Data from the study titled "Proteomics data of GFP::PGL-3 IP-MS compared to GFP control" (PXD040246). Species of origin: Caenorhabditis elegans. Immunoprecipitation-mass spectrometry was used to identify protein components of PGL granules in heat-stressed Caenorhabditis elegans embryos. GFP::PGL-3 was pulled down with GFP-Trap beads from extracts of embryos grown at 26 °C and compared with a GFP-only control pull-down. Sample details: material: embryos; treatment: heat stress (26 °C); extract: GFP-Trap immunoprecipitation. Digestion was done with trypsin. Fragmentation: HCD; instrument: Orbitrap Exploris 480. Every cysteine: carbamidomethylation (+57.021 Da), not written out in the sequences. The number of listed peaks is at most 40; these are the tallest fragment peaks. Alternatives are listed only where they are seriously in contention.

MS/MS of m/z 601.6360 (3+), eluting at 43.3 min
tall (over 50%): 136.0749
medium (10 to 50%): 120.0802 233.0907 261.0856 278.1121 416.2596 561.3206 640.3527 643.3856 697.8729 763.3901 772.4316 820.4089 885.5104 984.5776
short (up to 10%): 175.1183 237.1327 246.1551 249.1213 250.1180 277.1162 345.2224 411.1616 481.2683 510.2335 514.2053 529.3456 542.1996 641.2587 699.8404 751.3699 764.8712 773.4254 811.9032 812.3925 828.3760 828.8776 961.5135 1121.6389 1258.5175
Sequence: YNMDSAHVLENIAVAR, probability 0.99
Modifications: none; Molecular formula: C77H123N23O25S; Calculated monoisotopic mass: 1801.8781 Da; Mass error: +4.5 ppm; Share of listed intensity explained: 76%; Cleavages seen: 14 of 15; From protein: DNA repair protein RAD51 homolog (rad-51, Q95Q25); Position in protein: 232-247; Precursor neutral mass: 1801.886 Da; Residues the ladder does not order: S5-A6
Peak labels:
imm. Y	136.0749
y8	885.5104
y4	416.2596
b2	278.1121
y9	984.5776
y14++	763.3901
y15++	820.4089
y10++	561.3206
y13++	697.8729
y6	643.3856
y7	772.4316
y12++	640.3527
b2-NH3	261.0856
y1	175.1183
a2	250.1180
y5	529.3456
y10	1121.6389
y3	345.2224
y15-NH3++	811.9032
y2	246.1551
internal-DSAH	411.1616
internal-HV	237.1327